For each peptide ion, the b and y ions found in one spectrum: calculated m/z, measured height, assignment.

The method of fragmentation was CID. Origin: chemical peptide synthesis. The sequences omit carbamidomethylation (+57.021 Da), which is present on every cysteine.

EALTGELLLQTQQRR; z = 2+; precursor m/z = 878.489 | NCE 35
ion 314.171: 3 b3
ion 521.809: 8 y8²⁺
ion 578.352: 31 y9²⁺
ion 601.283: 6 b6
ion 642.873: 6 y10²⁺
ion 671.383: 31 y11²⁺
ion 688.385: 3 y5
ion 714.367: 11 b7
ion 721.907: 17 y12²⁺
ion 778.449: 14 y13²⁺
ion 791.433: 8 b14²⁺
ion 813.968: 100 y14²⁺
ion 816.443: 8 y6
ion 827.451: 14 b8
ion 929.528: 6 y7
ion 940.535: 6 b9
ion 1042.612: 6 y8
ion 1155.696: 3 y9
ion 1425.758: 11 b13
ion 1581.859: 28 b14

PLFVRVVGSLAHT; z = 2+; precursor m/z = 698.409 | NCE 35
ion 257.124: 9 y2
ion 328.162: 4 y3
ion 358.213: 2 b3
ion 441.246: 3 y4
ion 457.281: 2 b4
ion 478.290: 3 b9²⁺
ion 519.806: 1 y10²⁺
ion 528.278: 4 y5
ion 534.832: 3 b10²⁺
ion 570.350: 8 b11²⁺
ion 585.299: 19 y6
ion 593.341: 11 y11²⁺
ion 613.382: 10 b5
ion 638.880: 94 b12²⁺
ion 649.883: 6 y12²⁺
ion 684.367: 7 y7
ion 712.450: 5 b6
ion 783.436: 8 y8
ion 811.519: 28 b7
ion 868.540: 8 b8
ion 939.537: 4 y9
ion 955.572: 8 b9
ion 1038.605: 3 y10
ion 1068.656: 25 b10
ion 1139.693: 100 b11
ion 1185.674: 4 y11

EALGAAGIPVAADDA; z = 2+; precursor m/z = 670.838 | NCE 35
ion 201.087: 1 b2
ion 320.109: 4 y3
ion 371.193: 1 b4
ion 391.146: 4 y4
ion 442.230: 3 b5
ion 462.183: 18 y5
ion 513.267: 12 b6
ion 561.251: 3 y6
ion 570.288: 15 b7
ion 658.304: 100 y7
ion 683.372: 74 b8
ion 771.388: 5 y8
ion 780.425: 1 b9
ion 828.410: 17 y9
ion 879.493: 27 b10
ion 899.447: 22 y10
ion 950.531: 9 b11
ion 970.484: 36 y11
ion 1021.568: 8 b12
ion 1136.595: 3 b13

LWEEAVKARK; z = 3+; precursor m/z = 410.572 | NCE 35
ion 187.629: 14 y3²⁺
ion 251.677: 2 y4²⁺
ion 300.171: 40 b2
ion 301.211: 8 y5²⁺
ion 336.729: 15 y6²⁺
ion 374.251: 5 y3
ion 401.251: 8 y7²⁺
ion 429.213: 2 b3
ion 465.772: 94 y8²⁺
ion 502.346: 5 y4
ion 542.301: 3 b9²⁺
ion 558.256: 100 b4
ion 672.452: 3 y6

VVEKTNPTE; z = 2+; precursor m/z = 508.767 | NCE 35
ion 148.060: 3 y1
ion 199.144: 29 b2
ion 249.108: 2 y2
ion 328.187: 6 b3
ion 346.161: 17 y3
ion 384.716: 3 b7²⁺
ion 435.240: 50 b8²⁺
ion 456.282: 3 b4
ion 459.232: 4 y8²⁺
ion 460.204: 7 y4
ion 557.329: 3 b5
ion 561.251: 3 y5
ion 671.372: 19 b6
ion 689.346: 11 y6
ion 768.425: 2 b7
ion 818.389: 100 y7
ion 869.473: 16 b8
ion 917.457: 4 y8

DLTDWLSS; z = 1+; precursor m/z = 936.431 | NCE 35
ion 445.193: 2 b4
ion 492.245: 4 y4
ion 607.272: 1 y5
ion 631.272: 22 b5
ion 708.320: 6 y6
ion 744.356: 100 b6
ion 821.404: 3 y7
ion 831.388: 56 b7

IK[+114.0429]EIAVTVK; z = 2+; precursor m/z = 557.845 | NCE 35
ion 246.181: 4 y2
ion 299.682: 1 b4²⁺
ion 347.229: 19 y3
ion 356.229: 12 b2
ion 384.734: 2 b6²⁺
ion 435.258: 2 b7²⁺
ion 446.297: 7 y4
ion 485.272: 15 b3
ion 501.303: 60 y8²⁺
ion 517.334: 19 y5
ion 598.356: 7 b4
ion 630.419: 24 y6
ion 669.393: 5 b5
ion 759.461: 100 y7
ion 768.461: 13 b6
ion 869.509: 6 b7
ion 968.578: 8 b8
ion 1001.599: 5 y8

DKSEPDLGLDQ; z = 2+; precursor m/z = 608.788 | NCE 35
ion 244.129: 7 b2
ion 262.103: 23 y2
ion 331.161: 3 b3
ion 375.187: 4 y3
ion 421.698: 2 b8²⁺
ion 432.209: 30 y4
ion 460.204: 64 b4
ion 478.240: 4 b9²⁺
ion 535.754: 8 b10²⁺
ion 545.293: 15 y5
ion 551.275: 21 y10²⁺
ion 557.257: 6 b5
ion 660.320: 9 y6
ion 672.284: 14 b6
ion 757.373: 100 y7
ion 785.368: 60 b7
ion 842.389: 9 b8
ion 886.415: 4 y8
ion 955.473: 51 b9
ion 973.447: 13 y9
ion 1070.500: 30 b10

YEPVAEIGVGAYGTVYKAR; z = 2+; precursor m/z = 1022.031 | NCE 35
ion 374.251: 1 y3
ion 489.234: 1 b4
ion 537.314: 5 y4
ion 560.271: 3 b5
ion 621.336: 2 y12²⁺
ion 636.383: 2 y5
ion 677.878: 3 y13²⁺
ion 689.314: 7 b6
ion 737.430: 2 y6
ion 742.399: 1 y14²⁺
ion 777.917: 6 y15²⁺
ion 794.452: 14 y7
ion 802.398: 8 b7
ion 827.452: 2 y16²⁺
ion 859.420: 5 b8
ion 875.978: 100 y17²⁺
ion 940.499: 4 y18²⁺
ion 957.515: 17 y8
ion 958.488: 15 b9
ion 1028.552: 7 y9
ion 1085.574: 54 y10
ion 1086.547: 27 b11
ion 1184.642: 13 y11
ion 1241.664: 62 y12
ion 1249.610: 3 b12
ion 1354.748: 20 y13
ion 1483.790: 11 y14
ion 1554.828: 8 y15
ion 1750.949: 2 y17
ion 1868.943: 1 b18

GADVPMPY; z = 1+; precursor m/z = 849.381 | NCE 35
ion 279.134: 53 y2
ion 343.161: 4 b4
ion 410.174: 2 y3
ion 440.214: 3 b5
ion 507.227: 100 y4
ion 571.254: 44 b6
ion 606.296: 4 y5
ion 668.307: 34 b7
ion 721.323: 2 y6

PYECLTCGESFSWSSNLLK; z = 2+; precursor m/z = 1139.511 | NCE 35
ion 373.281: 4 y3
ion 390.166: 22 b3
ion 487.324: 9 y4
ion 541.287: 2 y9²⁺
ion 550.197: 18 b4
ion 574.356: 13 y5
ion 584.803: 4 y10²⁺
ion 661.388: 44 y6
ion 663.281: 20 b5
ion 677.836: 4 y12²⁺
ion 757.851: 2 y13²⁺
ion 764.328: 22 b6
ion 847.467: 44 y7
ion 864.917: 2 y15²⁺
ion 924.359: 24 b7
ion 934.499: 87 y8
ion 944.932: 16 y16²⁺
ion 981.380: 11 b8
ion 1009.453: 38 y17²⁺
ion 1081.568: 51 y9
ion 1090.985: 13 y18²⁺
ion 1110.423: 71 b9
ion 1168.600: 91 y10
ion 1197.455: 20 b10
ion 1297.642: 20 y11
ion 1344.524: 16 b11
ion 1354.664: 100 y12
ion 1431.556: 18 b12
ion 1514.694: 93 y13
ion 1615.742: 98 y14
ion 1617.635: 16 b13
ion 1704.667: 4 b14
ion 1728.826: 24 y15
ion 1791.699: 7 b15
ion 1888.857: 22 y16
ion 1905.742: 2 b16

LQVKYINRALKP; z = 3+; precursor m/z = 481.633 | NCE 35
ion 214.647: 1 y4²⁺
ion 242.150: 34 b2
ion 341.218: 7 b3
ion 357.250: 4 y3
ion 406.261: 6 y7²⁺
ion 487.793: 12 y8²⁺
ion 543.825: 13 b9²⁺
ion 551.840: 32 y9²⁺
ion 600.367: 13 b10²⁺
ion 601.374: 100 y10²⁺
ion 632.377: 1 b5
ion 664.414: 7 b11²⁺
ion 665.404: 35 y11²⁺
ion 974.578: 15 y8
ion 1086.642: 2 b9

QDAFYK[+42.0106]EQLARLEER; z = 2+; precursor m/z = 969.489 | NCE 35
ion 304.162: 4 y2
ion 507.788: 1 y8²⁺
ion 546.288: 2 y4
ion 657.362: 1 y10²⁺
ion 738.894: 2 y11²⁺
ion 812.428: 2 y12²⁺
ion 847.947: 100 y13²⁺
ion 882.434: 1 b14²⁺
ion 905.460: 3 y14²⁺
ion 924.410: 1 b7
ion 1014.569: 2 y8
ion 1143.612: 1 y9
ion 1392.691: 3 b11
ion 1634.817: 6 b13
ion 1763.860: 2 b14

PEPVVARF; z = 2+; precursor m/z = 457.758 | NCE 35
ion 166.086: 2 y1
ion 227.103: 40 b2
ion 344.711: 44 y6²⁺
ion 375.219: 5 b7²⁺
ion 393.224: 3 y3
ion 423.224: 2 b4
ion 492.293: 6 y4
ion 591.361: 2 y5
ion 688.414: 100 y6